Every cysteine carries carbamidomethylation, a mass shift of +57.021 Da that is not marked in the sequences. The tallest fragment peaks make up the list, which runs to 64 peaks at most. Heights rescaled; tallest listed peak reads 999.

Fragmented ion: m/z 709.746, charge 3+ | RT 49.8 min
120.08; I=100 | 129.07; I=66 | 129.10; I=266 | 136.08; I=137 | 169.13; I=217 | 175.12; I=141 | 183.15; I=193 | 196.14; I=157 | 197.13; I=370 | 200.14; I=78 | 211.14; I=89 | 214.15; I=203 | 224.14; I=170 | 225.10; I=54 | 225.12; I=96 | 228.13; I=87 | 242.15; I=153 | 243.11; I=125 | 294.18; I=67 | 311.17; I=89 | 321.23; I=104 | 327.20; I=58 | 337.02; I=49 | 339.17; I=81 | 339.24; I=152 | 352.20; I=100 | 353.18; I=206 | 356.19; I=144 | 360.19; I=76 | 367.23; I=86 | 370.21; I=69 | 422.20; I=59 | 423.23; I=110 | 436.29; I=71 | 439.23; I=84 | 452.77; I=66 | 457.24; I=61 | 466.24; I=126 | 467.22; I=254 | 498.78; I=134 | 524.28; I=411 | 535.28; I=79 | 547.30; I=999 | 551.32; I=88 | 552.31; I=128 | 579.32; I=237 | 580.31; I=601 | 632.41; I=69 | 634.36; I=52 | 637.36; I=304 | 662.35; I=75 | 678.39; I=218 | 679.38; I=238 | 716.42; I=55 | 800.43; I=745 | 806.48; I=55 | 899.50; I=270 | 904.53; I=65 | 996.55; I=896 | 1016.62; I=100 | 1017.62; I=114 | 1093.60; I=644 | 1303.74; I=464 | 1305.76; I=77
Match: QLQNIVKPLPPVYLTFTR
Assignment confidence: near certain, 99%
Modified residues: none | Molecular formula: C101H163N25O25 | Calculated monoisotopic mass: 2126.2252 Da | Taxon: Homo sapiens
Peak identities: imm(F) at 120.08, imm(Y) at 136.08, PV-CO internal at 169.13, y1+ at 175.12, PL-CO internal at 183.15, PV internal at 197.13, NI-CO internal at 200.14, PL internal at 211.14, a2+ at 214.15, b2-H2O+ at 224.14, b2-NH3+ at 225.12, NI internal at 228.13, b2+ at 242.15, QN internal at 243.11, PPV internal at 294.18, NIV internal at 327.20, KPL internal at 339.24, b3-H2O+ at 352.20, b3-NH3+ at 353.18, LQN internal at 356.19, PVY internal at 360.19, b3+ at 370.21, y3+ at 423.23, KPLP internal at 436.29, PPVY internal at 457.24, b4-H2O+ at 466.24, b4-NH3+ at 467.22, y8++ at 498.78, y4+ at 524.28, y9++ at 547.30, b5-H2O+ at 579.32, b5-NH3+ at 580.31, y5+ at 637.36, b6-H2O+ at 678.39, y12++ at 716.42, y6+ at 800.43, b7-H2O+ at 806.48, y7+ at 899.50, b8-NH3+ at 904.53, y8+ at 996.55, b9-H2O+ at 1016.62, b9-H2O+ isotope at 1017.62, y9+ at 1093.60, y11+ at 1303.74

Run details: Origin (species): Homo sapiens. The fragmentation method was HCD.